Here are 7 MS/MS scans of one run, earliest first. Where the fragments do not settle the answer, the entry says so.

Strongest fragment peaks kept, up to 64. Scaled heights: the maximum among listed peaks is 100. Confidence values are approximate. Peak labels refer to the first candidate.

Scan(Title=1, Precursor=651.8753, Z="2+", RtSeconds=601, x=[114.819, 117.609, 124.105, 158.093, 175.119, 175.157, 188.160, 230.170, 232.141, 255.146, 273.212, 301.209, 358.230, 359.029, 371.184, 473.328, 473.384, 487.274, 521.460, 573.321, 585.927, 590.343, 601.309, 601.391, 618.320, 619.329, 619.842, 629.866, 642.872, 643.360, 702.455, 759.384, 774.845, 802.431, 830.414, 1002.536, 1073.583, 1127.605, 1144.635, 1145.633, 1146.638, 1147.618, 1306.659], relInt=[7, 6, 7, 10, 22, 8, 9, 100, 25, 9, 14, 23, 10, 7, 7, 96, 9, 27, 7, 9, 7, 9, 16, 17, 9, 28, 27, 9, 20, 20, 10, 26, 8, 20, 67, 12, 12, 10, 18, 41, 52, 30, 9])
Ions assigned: y2 (473.328), y4 (601.391), y8 (1002.536), b1 (301.209), b2 (358.230), b3 (487.274), b4 (601.309), b6 (759.384), b7 (830.414), a1 (273.212), a4 (573.321), a7 (802.431), parent-H2O(2+) (642.872), parent-NH3(2+) (643.360), tag ion (230.170)
Assignment: (+229.16)-AGENTGAPK(+229.16)
Conf.: probable
Elemental formula: C50[13C]8H97N13[15N]2O18
Theoretical neutral mass: 1301.7345 Da
Share of listed intensity explained: 54%
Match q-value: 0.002
Protein: Flavin containing dimethylaniline monoxygenase 4 (PRRC2C, A0A8V0YP40)
Location: 1556-1564
Species: Gallus gallus
Order not shown by the fragments: P8-K9

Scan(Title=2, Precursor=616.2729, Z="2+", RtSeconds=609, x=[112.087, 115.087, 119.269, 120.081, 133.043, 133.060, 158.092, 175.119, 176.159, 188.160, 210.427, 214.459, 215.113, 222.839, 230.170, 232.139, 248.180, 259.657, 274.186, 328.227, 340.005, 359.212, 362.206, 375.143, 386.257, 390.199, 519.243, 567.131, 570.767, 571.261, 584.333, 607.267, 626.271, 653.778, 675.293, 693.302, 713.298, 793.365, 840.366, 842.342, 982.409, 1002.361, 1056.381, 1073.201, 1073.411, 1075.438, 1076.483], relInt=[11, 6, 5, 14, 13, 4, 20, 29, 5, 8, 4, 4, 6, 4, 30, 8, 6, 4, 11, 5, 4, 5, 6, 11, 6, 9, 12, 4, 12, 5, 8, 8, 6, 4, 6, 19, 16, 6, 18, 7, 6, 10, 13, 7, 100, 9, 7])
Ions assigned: -
Assignment: not identified

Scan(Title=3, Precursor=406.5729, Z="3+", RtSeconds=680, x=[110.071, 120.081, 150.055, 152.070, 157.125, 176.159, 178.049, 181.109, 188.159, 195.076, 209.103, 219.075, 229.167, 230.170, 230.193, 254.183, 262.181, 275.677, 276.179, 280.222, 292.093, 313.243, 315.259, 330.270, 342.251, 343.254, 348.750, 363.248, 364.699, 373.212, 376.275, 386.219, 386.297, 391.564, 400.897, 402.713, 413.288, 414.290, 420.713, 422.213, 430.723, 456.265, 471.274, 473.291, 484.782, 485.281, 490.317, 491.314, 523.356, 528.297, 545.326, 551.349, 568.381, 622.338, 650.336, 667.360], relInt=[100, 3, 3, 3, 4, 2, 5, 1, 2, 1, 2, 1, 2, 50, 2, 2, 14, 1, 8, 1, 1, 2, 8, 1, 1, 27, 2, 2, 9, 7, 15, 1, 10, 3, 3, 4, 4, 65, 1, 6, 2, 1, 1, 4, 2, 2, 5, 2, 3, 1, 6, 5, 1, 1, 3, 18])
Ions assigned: -
Assignment: unidentified

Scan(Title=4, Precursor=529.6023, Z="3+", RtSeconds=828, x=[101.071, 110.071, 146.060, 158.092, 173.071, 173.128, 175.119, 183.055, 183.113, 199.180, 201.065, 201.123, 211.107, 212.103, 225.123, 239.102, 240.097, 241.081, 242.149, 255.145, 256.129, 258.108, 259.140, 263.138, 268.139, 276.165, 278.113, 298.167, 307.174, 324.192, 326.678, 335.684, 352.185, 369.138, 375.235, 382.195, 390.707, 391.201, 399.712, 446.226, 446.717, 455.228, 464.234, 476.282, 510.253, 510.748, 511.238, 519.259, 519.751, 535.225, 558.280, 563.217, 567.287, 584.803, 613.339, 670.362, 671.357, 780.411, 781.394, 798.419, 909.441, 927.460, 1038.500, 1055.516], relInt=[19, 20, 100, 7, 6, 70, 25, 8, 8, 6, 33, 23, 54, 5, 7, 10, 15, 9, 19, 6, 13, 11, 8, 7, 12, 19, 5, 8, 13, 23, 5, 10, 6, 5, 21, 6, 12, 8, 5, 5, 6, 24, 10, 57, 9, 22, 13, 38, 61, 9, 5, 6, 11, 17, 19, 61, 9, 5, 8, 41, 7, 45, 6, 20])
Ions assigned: -
Assignment: unknown

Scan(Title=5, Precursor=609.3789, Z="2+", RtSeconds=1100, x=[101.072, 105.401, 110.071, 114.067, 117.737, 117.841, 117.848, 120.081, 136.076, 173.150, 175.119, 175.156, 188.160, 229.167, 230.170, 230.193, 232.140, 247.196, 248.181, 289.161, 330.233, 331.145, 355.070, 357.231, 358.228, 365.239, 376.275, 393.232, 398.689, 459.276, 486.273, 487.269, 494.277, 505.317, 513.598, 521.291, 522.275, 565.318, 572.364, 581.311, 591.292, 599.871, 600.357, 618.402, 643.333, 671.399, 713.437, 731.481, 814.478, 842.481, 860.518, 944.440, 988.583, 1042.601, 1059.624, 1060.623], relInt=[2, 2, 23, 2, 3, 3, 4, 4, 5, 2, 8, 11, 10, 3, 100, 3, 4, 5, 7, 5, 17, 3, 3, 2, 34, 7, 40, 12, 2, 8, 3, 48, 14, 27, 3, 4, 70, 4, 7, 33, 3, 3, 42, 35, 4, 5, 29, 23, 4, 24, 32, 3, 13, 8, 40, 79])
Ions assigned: y1 (376.275), y2 (505.317), y3 (618.402), y4 (731.481), y6(2+) (459.276), b3 (487.269), b4 (600.357), b5 (713.437), b6 (842.481), tag ion (230.170)
Assignment: (+229.16)-ADALLEK(+229.16)
Conf.: uncertain

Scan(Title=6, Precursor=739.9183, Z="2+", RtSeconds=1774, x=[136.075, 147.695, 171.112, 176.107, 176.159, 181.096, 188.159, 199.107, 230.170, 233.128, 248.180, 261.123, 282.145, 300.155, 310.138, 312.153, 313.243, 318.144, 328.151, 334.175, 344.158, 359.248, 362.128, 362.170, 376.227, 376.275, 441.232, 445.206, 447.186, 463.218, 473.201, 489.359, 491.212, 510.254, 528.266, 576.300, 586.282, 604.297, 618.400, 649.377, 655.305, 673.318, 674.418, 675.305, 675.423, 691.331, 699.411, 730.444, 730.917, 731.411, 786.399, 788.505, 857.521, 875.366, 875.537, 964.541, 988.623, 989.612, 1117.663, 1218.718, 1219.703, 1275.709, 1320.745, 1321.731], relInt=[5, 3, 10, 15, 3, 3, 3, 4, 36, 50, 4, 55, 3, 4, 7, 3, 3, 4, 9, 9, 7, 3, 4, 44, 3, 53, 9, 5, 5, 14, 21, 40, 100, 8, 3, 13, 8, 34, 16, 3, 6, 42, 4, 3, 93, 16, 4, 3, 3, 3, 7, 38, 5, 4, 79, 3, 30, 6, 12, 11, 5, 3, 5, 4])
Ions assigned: y1 (376.275), y2 (489.359), y3 (618.400), y4 (675.423), y5 (788.505), b4 (691.331), y1-NH3 (359.248), b4-H2O (673.318), b5-H2O (786.399), parent-H2O(2+) (730.917), int. IGE-H2O (282.145), int. IGE (300.155), tag ion (230.170)
Assignment: (+229.16)-AM(+15.99)ENIGELK(+229.16)
Conf.: uncertain

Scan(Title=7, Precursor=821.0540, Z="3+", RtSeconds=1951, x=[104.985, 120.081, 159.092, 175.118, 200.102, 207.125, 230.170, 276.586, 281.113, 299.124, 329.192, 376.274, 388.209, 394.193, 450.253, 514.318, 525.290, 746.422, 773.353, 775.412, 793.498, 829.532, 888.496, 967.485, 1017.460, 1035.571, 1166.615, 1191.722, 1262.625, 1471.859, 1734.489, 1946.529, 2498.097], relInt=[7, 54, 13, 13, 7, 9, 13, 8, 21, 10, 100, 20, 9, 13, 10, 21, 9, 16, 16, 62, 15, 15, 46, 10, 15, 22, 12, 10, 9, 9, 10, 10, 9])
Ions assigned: y1 (175.118), y3 (329.192), y8 (773.353), b2 (450.253), b5 (775.412), b6 (888.496), b7 (1035.571), b8 (1166.615), int. AQ (200.102), imm(F) (120.081), tag ion (230.170)
Assignment: (+229.16)-GYPLDLFMAQC(+57.02)YGNASDPGR
Conf.: probable
Elemental formula: C105[13C]4H162N27[15N]O33S2
Theoretical neutral mass: 2460.1405 Da
Share of listed intensity explained: 57%
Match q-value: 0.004
Order not shown by the fragments: G1-Y2, P3-D5, A9-Y12, G13-D17, P18-G19

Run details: Material from Gallus gallus was analysed. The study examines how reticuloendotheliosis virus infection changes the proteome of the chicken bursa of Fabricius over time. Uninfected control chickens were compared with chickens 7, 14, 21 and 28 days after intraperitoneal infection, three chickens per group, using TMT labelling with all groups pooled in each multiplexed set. Sample conditions: strain: specific-pathogen-free chicken; material: bursa of Fabricius; fraction: 8. Proteolytic enzyme: trypsin. Fragmentation: HCD; instrument: Q Exactive Plus.